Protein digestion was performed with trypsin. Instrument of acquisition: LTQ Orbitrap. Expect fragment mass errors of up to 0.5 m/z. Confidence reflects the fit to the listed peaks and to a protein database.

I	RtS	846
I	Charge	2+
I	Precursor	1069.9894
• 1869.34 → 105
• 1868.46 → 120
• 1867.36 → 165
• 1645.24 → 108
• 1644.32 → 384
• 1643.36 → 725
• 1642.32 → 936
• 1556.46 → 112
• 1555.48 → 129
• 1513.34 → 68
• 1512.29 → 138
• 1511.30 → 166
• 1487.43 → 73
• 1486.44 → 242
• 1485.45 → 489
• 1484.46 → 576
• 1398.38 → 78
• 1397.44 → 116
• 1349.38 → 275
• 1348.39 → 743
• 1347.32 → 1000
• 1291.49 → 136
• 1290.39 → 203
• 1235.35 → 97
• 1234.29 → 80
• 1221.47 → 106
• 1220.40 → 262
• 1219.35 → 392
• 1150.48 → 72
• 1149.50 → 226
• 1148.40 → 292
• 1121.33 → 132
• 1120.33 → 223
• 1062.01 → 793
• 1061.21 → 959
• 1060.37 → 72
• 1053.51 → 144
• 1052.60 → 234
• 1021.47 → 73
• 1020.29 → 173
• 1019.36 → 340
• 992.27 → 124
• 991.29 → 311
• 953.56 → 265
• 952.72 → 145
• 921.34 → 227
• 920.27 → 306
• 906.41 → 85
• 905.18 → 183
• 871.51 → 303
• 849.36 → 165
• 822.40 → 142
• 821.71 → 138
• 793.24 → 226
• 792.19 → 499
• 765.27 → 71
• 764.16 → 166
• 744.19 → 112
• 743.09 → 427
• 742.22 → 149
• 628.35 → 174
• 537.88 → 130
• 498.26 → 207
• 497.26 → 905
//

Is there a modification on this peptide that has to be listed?
Modifications to report: none.

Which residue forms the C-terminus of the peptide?
R = arginine.

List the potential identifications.
AYYVSAHGAAENYNMPGAPR
Assignment confidence: 99%

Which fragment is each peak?
y5 497.26, y5 13C 498.26, y6 628.35, y7 742.22, y14^2+ 743.09, a7 764.16, b7 792.19, b7 13C 793.24, y16^2+ or b15^2+ 821.71, b8 849.36, y17^2+ 871.51, y8 905.18, b9 920.27, b9 13C 921.34, y18^2+ 952.72, b10 991.29, b10 13C 992.27, y9 1019.36, y9 13C 1020.29, prec-18^2+ 1061.21, b11 1120.33, b11 13C 1121.33, y10 1148.40, y10 13C 1149.50, y11 1219.35, y11 13C 1220.40, b12 1234.29, y12 1290.39, y12 13C 1291.49, y13 1347.32, y13 13C 1348.39, b13 1397.44, b13 13C 1398.38, y14 1484.46, y14 13C 1485.45, y15 1555.48, y15 13C 1556.46

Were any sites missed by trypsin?
None were missed.

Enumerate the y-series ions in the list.
y5, y6, y7, y8, y9, y10, y11, y12, y13, y14, y15, y17 and y18.

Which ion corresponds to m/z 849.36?
m/z 849.36 is b8: the first 8 residues (AYYVSAHG), charge 1+.

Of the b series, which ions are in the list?
b7, b8, b9, b10, b11, b12 and b13.